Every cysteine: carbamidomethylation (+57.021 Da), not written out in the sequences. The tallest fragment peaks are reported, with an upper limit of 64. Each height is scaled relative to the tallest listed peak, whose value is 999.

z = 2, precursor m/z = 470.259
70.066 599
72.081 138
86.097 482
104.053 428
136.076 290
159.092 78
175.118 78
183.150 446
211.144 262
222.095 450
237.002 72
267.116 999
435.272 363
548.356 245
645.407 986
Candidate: MYPLLFR
Match confidence: 99%
Formula: C46H70N10O9S
Calculated mass: 938.5048 Da
Intensity explained: 88%
Backbone bonds with an ion: 4 of 6
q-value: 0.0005
Residues whose order the peaks leave open: M1-Y2, L5-F6
Fragment annotation:
a2 267.116
y5 645.407
Imm-P 70.066
Imm-L/I 86.097
int(PL-CO) 183.150
Imm-M 104.053
y3 435.272
Imm-Y 136.076
int(PL) 211.144
y4 548.356
y1 175.118

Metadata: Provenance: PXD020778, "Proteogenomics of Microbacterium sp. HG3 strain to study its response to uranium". The analysed material came from Microbacterium sp. Experimental condition: strain: HG3. The sample was digested using trypsin. Analysis was carried out on Q Exactive HF.